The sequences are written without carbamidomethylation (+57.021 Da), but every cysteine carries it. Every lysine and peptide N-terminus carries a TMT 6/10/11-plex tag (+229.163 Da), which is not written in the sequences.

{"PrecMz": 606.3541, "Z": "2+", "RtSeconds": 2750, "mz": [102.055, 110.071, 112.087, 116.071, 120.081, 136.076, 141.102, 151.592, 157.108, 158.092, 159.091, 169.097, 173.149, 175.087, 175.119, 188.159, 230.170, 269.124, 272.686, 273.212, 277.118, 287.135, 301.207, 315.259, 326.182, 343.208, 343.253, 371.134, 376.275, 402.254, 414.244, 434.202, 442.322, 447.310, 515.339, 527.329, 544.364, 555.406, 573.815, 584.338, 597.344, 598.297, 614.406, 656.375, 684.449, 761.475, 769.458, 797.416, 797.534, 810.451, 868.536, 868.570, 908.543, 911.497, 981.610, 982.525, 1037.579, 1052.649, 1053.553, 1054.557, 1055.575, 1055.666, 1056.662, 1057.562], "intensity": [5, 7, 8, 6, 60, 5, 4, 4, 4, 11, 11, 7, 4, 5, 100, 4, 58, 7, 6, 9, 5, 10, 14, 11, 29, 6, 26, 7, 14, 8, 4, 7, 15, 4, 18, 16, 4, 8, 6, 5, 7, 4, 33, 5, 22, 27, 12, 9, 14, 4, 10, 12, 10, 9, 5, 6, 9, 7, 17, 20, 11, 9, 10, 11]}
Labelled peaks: 175.119 -> y1+ | 598.297 -> y4+ | 810.451 -> y6+ | 911.497 -> y7+ | 301.207 -> b1+ | 402.254 -> b2+ | 515.339 -> b3+ | 614.406 -> b4+ | 761.475 -> b5+ | 908.543 -> b6+ | 1037.579 -> b7+ | 157.108 -> y1-H2O+ | 158.092 -> y1-NH3+ | 287.135 -> y2-NH3+ | 434.202 -> y3-NH3+ | 273.212 -> a1+ | 597.344 -> p-H2O++ | 277.118 -> FE internal | 102.055 -> imm(E) | 112.087 -> imm(R-NH3) | 120.081 -> imm(F) | 230.170 -> cleaved tag
Sequence: ATLVFFER (confidence 99%)
Mods: only the fixed ones
Chemical formula: C55[13C]4H91N12[15N]O14
Theoretical neutral mass: 1210.6913 Da
Precursor mass error: +1.9 ppm
Explained intensity: 51%
Cleavages seen: 7 of 7
Order not shown by the fragments: none

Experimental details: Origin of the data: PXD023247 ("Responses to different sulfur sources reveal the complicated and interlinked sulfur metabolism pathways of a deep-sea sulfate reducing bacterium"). Origin (species): Oceanidesulfovibrio marinus. Conditions of this sample: run type: fraction series; strain: CS1; material: cells. Proteolytic enzyme: trypsin. Fragmentation: HCD; instrument: Q Exactive Plus.